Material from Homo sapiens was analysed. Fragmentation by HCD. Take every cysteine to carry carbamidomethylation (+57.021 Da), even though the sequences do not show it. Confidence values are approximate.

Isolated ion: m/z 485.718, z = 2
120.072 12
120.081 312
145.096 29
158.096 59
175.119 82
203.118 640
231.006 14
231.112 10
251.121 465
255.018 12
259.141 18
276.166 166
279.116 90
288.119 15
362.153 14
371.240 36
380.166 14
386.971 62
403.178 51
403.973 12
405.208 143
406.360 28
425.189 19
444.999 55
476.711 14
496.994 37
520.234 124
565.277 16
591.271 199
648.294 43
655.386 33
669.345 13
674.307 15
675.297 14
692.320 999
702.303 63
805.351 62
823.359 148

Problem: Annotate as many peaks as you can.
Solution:
* 175.119 = y1 +R
* 276.166 = y2 +T
* 405.208 = y3 +E
* 520.234 = y4 +D
* 591.271 = y5 +A
* 692.320 = y6 +T
* 823.359 = y7 +M
* 279.116 = b2 +FM
* 380.166 = b3 +T
* 259.141 = y2-NH3
* 674.307 = y6-H2O
* 675.297 = y6-NH3
* 805.351 = y7-H2O
* 403.178 = y7-H2O 2+
* 362.153 = b3-H2O
* 251.121 = a2
* 476.711 = precursor-H2O 2+
* 288.119 = internal TAD
* 120.081 = Imm-F

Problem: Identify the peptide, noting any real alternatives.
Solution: FMTADETR (99%)